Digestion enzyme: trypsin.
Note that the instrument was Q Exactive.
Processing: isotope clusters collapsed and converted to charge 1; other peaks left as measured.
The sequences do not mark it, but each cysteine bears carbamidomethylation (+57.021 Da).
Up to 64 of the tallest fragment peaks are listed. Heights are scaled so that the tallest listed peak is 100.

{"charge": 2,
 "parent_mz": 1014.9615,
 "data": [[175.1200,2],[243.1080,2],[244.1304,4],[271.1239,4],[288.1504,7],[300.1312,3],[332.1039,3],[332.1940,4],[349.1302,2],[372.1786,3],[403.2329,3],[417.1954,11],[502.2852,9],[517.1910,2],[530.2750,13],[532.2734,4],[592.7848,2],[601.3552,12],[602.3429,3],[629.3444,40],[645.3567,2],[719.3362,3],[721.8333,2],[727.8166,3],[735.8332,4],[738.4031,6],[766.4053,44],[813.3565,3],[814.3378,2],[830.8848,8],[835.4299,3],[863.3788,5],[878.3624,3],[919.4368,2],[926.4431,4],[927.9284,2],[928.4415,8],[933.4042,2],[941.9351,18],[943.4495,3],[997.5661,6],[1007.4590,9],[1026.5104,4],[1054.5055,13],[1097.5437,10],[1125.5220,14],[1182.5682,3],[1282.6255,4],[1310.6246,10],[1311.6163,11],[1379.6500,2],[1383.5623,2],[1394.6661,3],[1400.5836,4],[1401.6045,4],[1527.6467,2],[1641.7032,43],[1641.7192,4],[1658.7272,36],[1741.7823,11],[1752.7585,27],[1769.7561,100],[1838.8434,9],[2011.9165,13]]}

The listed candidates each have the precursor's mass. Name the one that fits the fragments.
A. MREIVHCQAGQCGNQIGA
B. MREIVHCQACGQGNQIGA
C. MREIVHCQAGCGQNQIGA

Answer: A
Matched b and y ions stand at 17 for A, 15 for B and 15 for C.

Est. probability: 99%
Ions assigned: 1769.76 = b15, 766.41 = b6, 1641.70 = b14, 629.34 = b5, 1752.76 = b15-NH3, 941.94 = b16^2, 1125.52 = b9, 530.28 = b4, 1054.51 = b8, 601.36 = a5, 1741.78 = y16, 417.20 = b3, 1097.54 = a9, 1310.62 = b11, 502.29 = a4, 288.15 = b2, 735.83 = b12^2, 926.44 = b7, 1400.58 = y13, 1282.63 = a11, 271.12 = b2-NH3, 332.10 = internal CGN, 1182.57 = b10, 300.13 = internal GNQ, 933.40 = b16-NH3^2, 1383.56 = y13-NH3, 1527.65 = b13, 243.11 = internal NQ